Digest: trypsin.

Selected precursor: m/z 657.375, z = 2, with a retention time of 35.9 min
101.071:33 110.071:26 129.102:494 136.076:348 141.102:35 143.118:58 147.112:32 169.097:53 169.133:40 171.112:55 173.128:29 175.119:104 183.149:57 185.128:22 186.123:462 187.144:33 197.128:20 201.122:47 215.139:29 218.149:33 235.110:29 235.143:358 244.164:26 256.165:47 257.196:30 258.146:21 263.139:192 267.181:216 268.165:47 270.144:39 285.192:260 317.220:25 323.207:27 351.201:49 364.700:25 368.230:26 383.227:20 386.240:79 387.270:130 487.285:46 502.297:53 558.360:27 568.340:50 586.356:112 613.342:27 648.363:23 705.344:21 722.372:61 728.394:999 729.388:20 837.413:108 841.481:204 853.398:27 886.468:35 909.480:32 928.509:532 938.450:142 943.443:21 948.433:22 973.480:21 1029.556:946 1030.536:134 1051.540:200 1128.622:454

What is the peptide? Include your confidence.
1) GKVTSLPEDLVR: 99%

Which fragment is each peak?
{"b2-NH3+": 169.097, "internal VT-CO": 173.128, "y1+": 175.119, "b2+": 186.123, "internal VT": 201.122, "a3+": 257.196, "b3-H2O+": 267.181, "b3-NH3+": 268.165, "b3+": 285.192, "y6++": 364.700, "b4-H2O+": 368.230, "b4+": 386.240, "y3+": 387.270, "y4+": 502.297, "a6+": 558.360, "b6-H2O+": 568.340, "b6+": 586.356, "parent-H2O++": 648.363, "y6+": 728.394, "y7+": 841.481, "y8+": 928.509, "y9+": 1029.556, "y10+": 1128.622}

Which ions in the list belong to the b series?
b2, b3, b4 and b6.

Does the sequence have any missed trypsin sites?
Count: 1. Location: after K2.

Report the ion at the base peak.
Assignment for m/z 728.394: y6+, i.e. the last 6 residues (PEDLVR), charge 1+.